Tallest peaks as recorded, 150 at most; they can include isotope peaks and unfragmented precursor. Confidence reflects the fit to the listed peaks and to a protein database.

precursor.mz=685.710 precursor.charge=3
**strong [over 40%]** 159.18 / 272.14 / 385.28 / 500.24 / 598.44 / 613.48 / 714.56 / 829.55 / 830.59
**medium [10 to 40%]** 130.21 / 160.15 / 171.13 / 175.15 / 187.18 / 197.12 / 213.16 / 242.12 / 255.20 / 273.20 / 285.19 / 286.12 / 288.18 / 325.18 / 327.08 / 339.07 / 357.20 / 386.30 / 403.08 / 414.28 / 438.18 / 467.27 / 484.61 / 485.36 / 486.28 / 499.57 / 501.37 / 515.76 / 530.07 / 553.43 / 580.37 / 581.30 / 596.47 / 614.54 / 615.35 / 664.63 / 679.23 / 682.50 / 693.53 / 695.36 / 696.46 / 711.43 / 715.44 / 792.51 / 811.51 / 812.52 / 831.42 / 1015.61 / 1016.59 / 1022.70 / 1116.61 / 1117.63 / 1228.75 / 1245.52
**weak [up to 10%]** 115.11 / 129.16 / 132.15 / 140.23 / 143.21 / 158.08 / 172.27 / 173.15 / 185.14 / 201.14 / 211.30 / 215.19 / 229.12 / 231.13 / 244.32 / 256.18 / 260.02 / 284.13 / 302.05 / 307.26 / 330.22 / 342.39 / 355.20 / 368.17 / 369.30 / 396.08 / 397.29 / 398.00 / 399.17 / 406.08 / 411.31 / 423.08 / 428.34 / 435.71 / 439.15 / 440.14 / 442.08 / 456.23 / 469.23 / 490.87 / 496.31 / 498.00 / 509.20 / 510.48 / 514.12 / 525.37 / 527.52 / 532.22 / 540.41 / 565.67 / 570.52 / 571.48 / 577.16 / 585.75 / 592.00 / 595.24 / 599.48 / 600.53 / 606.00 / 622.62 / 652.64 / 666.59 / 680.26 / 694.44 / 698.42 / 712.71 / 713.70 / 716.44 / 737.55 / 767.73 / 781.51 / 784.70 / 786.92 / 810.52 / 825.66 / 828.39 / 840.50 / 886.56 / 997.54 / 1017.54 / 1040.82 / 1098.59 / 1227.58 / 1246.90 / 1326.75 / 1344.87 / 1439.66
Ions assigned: y(1) 175.15; y(2) 272.14; y(3) 385.28; y(4) 500.24; y(5) 613.48; y(6) 714.56; y(7) 829.55; y(8) 1015.61; y(9) 1116.61; y(10) 1245.52; y(11) 1344.87; b(2) 171.13; b(3) 242.12; b(4) 355.20; b(5) 456.23; b(6) 527.52; b(7) 598.44; b(8) 711.43; b(9) 810.52; y(1)-17 158.08; y(6)-18 696.46; y(7)-18 811.51; y(8)-18 997.54; b(7)-18 580.37; b(8)-18 693.53; a(2) 143.21; imm W 159.18; y(3) M+1 386.30; y(4) M+1 501.37; b(7)-18 M+1 581.30; b(7) M+1 599.48; b(8)-18 M+1 694.44; y(6) M+1 715.44; y(7) M+1 830.59
Peptide call: IGALTAALVETWDTLDLPR (almost certain)
Explained intensity: 48%
Backbone bonds with an ion: 17 of 18
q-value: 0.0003
Measured neutral mass: 2054.108 Da
Order not fixed by the main ion series: I1-G2

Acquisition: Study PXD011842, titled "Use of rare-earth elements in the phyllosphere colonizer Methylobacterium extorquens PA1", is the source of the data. The material is from Methylorubrum extorquens PA1. Sample details: strain: PA1; material: bacterial cells. The digestion used trypsin. Tandem mass spectra were obtained on Orbitrap Fusion by means of HCD fragmentation. Fragments were measured at unit resolution, so match them within 0.5 m/z.